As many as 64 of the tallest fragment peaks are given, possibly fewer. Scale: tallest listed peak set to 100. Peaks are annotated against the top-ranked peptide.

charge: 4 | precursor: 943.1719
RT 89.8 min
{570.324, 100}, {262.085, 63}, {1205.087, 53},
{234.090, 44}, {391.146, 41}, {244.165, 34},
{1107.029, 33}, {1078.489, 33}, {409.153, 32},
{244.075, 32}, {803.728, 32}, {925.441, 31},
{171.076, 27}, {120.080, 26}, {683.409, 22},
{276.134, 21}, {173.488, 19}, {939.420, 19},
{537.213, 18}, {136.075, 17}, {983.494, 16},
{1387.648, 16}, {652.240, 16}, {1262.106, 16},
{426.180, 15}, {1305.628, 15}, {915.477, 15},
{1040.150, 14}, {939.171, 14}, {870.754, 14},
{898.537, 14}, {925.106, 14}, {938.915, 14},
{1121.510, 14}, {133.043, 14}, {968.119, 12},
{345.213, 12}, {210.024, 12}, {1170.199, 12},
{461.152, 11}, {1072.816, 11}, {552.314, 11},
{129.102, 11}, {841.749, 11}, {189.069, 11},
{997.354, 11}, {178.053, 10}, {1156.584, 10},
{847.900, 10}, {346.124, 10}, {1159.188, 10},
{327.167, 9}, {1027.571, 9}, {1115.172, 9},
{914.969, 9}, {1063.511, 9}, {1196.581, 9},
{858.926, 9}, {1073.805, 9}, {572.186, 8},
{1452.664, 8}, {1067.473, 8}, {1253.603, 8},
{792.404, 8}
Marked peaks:
- y5, 570.324
- b2, 262.085
- y21++, 1205.087
- a2, 234.090
- b3-H2O, 391.146
- y2, 244.165
- y19++, 1107.029
- y28+++, 1078.489
- b3, 409.153
- b2-H2O, 244.075
- y21+++, 803.728
- y24+++ 13C, 925.441
- imm F, 120.080
- y6, 683.409
- int. FQ, 276.134
- p-NH3++++ 13C2, 939.420
- b4, 537.213
- imm Y, 136.075
- y17++, 983.494
- b5, 652.240
- y22++, 1262.106
- y23++, 1305.628
- y16++ 13C, 915.477
- y27+++, 1040.150
- p-NH3++++ 13C, 939.171
- y23+++, 870.754
- y8, 898.537
- y24+++, 925.106
- p-NH3++++, 938.915
- a1, 133.043
- y25+++, 968.119
- y3, 345.213
- y30+++, 1170.199
- int. DSEE, 461.152
- y5-H2O, 552.314
- y1-H2O, 129.102
- y22+++, 841.749
- b8, 997.354
- int. SEE, 346.124
- int. PQT, 327.167
- y9, 1027.571
- y16++, 914.969
- y18++, 1063.511
- y21-NH3++, 1196.581
- y22-NH3++, 1253.603
- y14-NH3++, 792.404
Best hit: C(cam)TFQDSEEYSNPVSC(cam)HLDQQSTEESKIPQTPK
How sure: 0.99
Could also be: none
Modifications: carbamidomethylation on C1 and carbamidomethylation on C15; Formula: C157H241N43O61S2; Share of listed intensity explained: 82%; Protein: Leupaxin (Lpxn, Q99N69); Residues: 14-45; Species: Mus musculus; Neutral mass: 3768.658 Da; Order taken from the database: C1-T2, S6-E7, P12-V13, L17-E23, S25-K26, P28-Q29, P31-K32

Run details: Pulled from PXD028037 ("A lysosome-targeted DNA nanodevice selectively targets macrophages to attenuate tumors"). Organism(s): Mus musculus. The study asks why tumor-associated macrophages cross-present antigens poorly, linking this to hyperactive lysosomal cysteine protease activity, and tests a lysosome-targeted DNA nanodevice (E64-DNA) that inhibits these proteases in mouse tumor models. Proteomics compared whole-cell lysates of M1 and M2 bone marrow-derived macrophages and sorted M1-like and M2-like tumor-associated macrophages. The protease here was trypsin. Acquired on Orbitrap Fusion Lumos with HCD.